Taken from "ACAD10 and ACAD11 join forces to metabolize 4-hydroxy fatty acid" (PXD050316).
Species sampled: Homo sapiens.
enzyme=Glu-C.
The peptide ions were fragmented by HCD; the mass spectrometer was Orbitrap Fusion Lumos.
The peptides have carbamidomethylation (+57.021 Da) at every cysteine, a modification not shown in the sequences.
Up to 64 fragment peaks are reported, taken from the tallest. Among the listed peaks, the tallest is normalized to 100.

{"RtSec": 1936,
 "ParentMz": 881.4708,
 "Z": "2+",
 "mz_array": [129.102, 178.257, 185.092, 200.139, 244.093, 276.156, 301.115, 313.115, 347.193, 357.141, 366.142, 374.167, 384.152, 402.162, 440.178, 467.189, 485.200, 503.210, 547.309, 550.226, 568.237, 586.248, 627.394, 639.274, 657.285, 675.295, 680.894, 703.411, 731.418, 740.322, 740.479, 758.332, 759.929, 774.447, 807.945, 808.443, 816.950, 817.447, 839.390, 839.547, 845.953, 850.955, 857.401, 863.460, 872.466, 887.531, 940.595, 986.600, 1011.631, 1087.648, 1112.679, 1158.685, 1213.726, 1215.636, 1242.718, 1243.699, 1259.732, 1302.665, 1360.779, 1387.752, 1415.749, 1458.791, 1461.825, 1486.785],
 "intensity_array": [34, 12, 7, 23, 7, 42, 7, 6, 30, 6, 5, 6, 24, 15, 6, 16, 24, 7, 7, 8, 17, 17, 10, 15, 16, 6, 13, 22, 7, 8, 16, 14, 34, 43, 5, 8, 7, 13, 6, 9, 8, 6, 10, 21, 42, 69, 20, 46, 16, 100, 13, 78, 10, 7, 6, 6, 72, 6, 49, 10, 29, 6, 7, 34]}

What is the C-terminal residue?
Glutamate, written E.

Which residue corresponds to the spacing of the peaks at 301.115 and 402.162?
The gap amounts to 101.047; the matching residue is threonine (T) at residue mass 101.048.

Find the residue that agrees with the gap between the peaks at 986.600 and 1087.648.
It works out to 101.048, which fits threonine (T) (residue mass 101.048).

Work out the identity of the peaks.
y10 1087.648, y11 1158.685, y12 1259.732, y8 887.531, y13 1360.779, y9 986.600, y7 774.447, precursor-H2O 2+ 872.466, y2 276.156, b16 1486.785, y15 2+ 759.929, y3 347.193, b15 1415.749, b5-H2O 384.152, b6-H2O 485.200, int. AK 200.139, y6 703.411, b7-H2O 586.248, b8-H2O 657.285, b5 402.162, b9-H2O 758.332, y13 2+ 680.894, y16 2+ 817.447, a15 1387.752, b10-H2O 857.401, y16-H2O 2+ 808.443, y17 2+ 845.953, b4 301.115, b6 503.210, b3 244.093, b13 1215.636, y5 547.309, y14 1461.825, y14 2+ 731.418, b14 1302.665, b8 675.295, a16 1458.791, a5 374.167, b17 2+ 807.945

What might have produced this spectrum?
AGDGTTTATVLARSIAKE
Confidence: 99%
Alternative assignments: n/a